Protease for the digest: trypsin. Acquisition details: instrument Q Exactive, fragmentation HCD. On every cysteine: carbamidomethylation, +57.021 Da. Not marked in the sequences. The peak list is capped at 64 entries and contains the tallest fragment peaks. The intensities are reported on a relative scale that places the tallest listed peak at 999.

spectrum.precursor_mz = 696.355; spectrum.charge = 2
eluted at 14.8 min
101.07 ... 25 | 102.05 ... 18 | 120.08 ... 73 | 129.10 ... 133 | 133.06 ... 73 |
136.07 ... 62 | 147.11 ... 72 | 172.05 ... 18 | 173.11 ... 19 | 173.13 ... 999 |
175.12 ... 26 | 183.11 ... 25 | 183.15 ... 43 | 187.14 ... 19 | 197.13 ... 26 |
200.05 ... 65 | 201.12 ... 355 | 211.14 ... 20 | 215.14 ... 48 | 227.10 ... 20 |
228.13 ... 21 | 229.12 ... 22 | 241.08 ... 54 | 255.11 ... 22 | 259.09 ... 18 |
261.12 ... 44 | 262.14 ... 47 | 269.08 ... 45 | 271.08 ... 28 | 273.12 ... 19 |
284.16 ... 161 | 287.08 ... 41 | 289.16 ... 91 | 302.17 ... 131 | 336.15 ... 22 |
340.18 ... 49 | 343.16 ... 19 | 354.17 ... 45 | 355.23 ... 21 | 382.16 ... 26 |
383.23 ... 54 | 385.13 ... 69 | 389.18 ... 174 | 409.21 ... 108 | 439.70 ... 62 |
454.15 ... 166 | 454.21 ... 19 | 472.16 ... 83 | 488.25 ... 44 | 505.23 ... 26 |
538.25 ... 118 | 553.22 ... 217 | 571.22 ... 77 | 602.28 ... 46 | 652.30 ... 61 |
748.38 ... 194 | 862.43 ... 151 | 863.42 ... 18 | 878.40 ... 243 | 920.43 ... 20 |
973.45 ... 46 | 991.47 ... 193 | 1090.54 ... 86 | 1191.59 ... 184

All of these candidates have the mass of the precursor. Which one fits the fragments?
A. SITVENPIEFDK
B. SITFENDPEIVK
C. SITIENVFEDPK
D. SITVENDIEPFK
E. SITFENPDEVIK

Option A.

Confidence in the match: very high
Annotation: 147.11 [y(1)]; 262.14 [y(2)]; 409.21 [y(3)]; 538.25 [y(4)]; 748.38 [y(6)]; 862.43 [y(7)]; 991.47 [y(8)]; 1090.54 [y(9)]; 1191.59 [y(10)]; 201.12 [b(2)]; 302.17 [b(3)]; 129.10 [y(1)-H2O]; 183.11 [b(2)-H2O]; 284.16 [b(3)-H2O]; 383.23 [b(4)-H2O]; 173.13 [a(2)]; 183.15 [int PI-CO]; 187.14 [int IT-CO]; 197.13 [int IT-H2O]; 211.14 [int PI]; 215.14 [int IT]; 229.12 [int VE]; 340.18 [int PIE]; 343.16 [int VEN]; 505.23 [int IEFD]; 602.28 [int PIEFD]; 102.05 [immonium E]; 120.08 [immonium F]